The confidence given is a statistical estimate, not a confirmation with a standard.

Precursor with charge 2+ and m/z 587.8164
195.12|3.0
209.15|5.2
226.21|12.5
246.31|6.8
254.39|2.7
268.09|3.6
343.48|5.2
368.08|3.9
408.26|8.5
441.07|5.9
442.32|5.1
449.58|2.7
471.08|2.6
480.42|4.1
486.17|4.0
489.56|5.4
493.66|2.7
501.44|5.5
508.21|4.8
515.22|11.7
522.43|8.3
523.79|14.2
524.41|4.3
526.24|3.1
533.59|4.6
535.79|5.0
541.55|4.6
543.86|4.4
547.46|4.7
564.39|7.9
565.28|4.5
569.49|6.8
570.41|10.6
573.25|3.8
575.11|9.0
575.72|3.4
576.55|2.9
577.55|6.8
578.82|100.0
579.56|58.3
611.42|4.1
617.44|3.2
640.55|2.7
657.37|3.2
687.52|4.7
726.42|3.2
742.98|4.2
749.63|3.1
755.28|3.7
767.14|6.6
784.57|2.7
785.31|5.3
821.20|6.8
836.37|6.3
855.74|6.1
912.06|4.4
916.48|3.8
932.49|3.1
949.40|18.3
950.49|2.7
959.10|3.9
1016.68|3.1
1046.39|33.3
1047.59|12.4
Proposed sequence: QPGASVKVSC[+71.0371]K [tentative]
Neutral mass: 1173.618 Da
Identified fragments:
b2+ 226.21
y3+ 408.26
b5+ 441.07
y10++ 523.79
precursor-H2O++ 578.82
precursor-NH3++ 579.56
y7+ 821.20
b9-H2O+ 836.37
y9+ 949.40
y9+ 13C 950.49
y10+ 1046.39
y10+ 13C 1047.59

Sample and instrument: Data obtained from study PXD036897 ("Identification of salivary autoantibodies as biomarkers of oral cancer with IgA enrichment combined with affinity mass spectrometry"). The material is from Homo sapiens. Sample details: run type: fraction series; strain: OECM-1 and SCC4 cell lysate (mixed); material: antigens immunoprecipitated with salivary IgA; treatment: pull-down with pooled salivary IgA (peptide M beads); extract: SDS-PAGE in-gel tryptic digest; fraction: gel slice 05. Proteins were proteolysed with trypsin. Fragmentation was carried out by CID, with LTQ Orbitrap XL as the instrument. Fragment m/z values are accurate only to about 0.5.